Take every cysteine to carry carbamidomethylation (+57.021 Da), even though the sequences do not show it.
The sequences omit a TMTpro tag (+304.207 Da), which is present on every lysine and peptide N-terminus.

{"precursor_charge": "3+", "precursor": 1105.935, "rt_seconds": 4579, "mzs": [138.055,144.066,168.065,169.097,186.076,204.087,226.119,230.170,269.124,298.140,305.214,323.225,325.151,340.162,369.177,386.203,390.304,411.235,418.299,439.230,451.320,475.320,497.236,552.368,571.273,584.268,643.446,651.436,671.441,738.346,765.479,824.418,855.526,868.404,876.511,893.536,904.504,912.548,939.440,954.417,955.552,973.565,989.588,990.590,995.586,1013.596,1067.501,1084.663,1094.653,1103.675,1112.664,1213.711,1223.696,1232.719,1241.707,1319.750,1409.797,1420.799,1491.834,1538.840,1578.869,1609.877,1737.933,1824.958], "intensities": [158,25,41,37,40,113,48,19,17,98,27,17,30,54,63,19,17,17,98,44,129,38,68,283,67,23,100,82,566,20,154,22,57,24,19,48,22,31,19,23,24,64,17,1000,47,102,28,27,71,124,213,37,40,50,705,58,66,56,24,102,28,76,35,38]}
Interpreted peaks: 451.320 = y1 +K, 552.368 = y2 +T, 651.436 = y3 +V, 765.479 = y4 +N, 893.536 = y5 +Q, 990.590 = y6 +P, 1103.675 = y7 +L, 1232.719 = y8 +E, 1319.750 = y9 +S, 1420.799 = y10 +T, 1491.834 = y11 +A, 1578.869 = y12 +S, 418.299 = b1 +L, 475.320 = b2 +G, 671.441 = b4 +PV, 855.526 = b6 +PS, 912.548 = b7 +G, 1013.596 = b8 +T, 1112.664 = b9 +V, 1241.707 = b10 +E, 1409.797 = b12 +PA, 1538.840 = b13 +E, 1609.877 = b14 +A, 1737.933 = b15 +Q, 1824.958 = b16 +S, 876.511 = y5-17, 973.565 = y6-17, 995.586 = b8-18, 1094.653 = b9-18, 1223.696 = b10-18, 390.304 = a1, 643.446 = a4, 1084.663 = a9, 1213.711 = a10, 169.097 = internal PA, 226.119 = internal PQ, 298.140 = internal EPA, 340.162 = internal PQN, 369.177 = internal PAEA, 439.230 = internal PQNV, 497.236 = internal PAEAQ, 571.273 = internal PSGTVE, 584.268 = internal PAEAQS, 305.214 = intact tag
Candidate sequences:
  LGPVPSGTVEPAEAQSATSELPQNVTK, 0.99
Chemical formula: C132[13C]14H241N33[15N]4O49
Backbone bonds with an ion: 23 of 26
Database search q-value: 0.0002
Protein's organism: Rattus norvegicus
Precursor neutral mass: 3314.783 Da
Order taken from the database: P3-V4, P5-S6, P11-A12

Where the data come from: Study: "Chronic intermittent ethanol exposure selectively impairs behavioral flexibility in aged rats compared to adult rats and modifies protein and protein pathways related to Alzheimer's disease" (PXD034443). The sample was sourced from Rattus norvegicus. Recorded for this sample: material: hippocampus; time: young adult (8 weeks old at start); tmt mix: ethanol gavage and water gavage rats; fraction: 23. Cleaved with trypsin. Instrument: Q Exactive HF.